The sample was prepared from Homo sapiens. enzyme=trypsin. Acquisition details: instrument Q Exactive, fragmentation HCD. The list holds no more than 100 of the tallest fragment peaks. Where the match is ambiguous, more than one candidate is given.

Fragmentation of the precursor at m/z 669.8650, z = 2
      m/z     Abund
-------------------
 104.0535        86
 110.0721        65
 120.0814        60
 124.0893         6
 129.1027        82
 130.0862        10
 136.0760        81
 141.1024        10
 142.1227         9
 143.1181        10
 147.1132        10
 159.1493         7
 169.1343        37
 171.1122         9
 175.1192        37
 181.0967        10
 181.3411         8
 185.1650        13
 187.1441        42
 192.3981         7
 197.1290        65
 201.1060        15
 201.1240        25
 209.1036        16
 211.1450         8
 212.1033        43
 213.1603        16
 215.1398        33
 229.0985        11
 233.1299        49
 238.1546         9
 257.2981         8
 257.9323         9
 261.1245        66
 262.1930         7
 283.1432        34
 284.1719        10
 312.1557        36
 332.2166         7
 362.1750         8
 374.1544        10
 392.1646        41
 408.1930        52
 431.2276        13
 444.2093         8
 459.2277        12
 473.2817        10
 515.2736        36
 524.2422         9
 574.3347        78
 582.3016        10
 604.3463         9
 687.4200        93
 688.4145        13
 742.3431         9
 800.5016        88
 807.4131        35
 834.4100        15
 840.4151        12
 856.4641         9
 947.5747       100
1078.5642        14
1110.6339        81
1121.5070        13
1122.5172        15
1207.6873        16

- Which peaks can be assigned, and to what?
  {"175.1192": "y_1 +R", "473.2817": "y_4 +QAV", "574.3347": "y_5 +T", "687.4200": "y_6 +L", "800.5016": "y_7 +L", "947.5747": "y_8 +F", "1110.6339": "y_9 +Y", "1207.6873": "y_10 +P", "604.3463": "y_10^2", "229.0985": "b_2 +MP", "392.1646": "b_3 +Y", "374.1544": "b_3-18", "201.1060": "a_2", "143.1181": "internal-AV-28", "171.1122": "internal-AV", "187.1441": "internal-LT-28", "197.1290": "internal-LT-18", "215.1398": "internal-LT", "233.1299": "internal-PY-28", "261.1245": "internal-PY", "408.1930": "internal-PYF", "104.0535": "imm M", "120.0814": "imm F", "136.0760": "imm Y"}

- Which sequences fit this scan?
  MPYFLLTQAVR
Certainty: very strong

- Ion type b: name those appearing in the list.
  b2 and b3.

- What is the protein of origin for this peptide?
  26S proteasome non-ATPase regulatory subunit 3 (PSMD3, O43242), residues 358 to 368.

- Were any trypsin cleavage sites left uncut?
  No, none.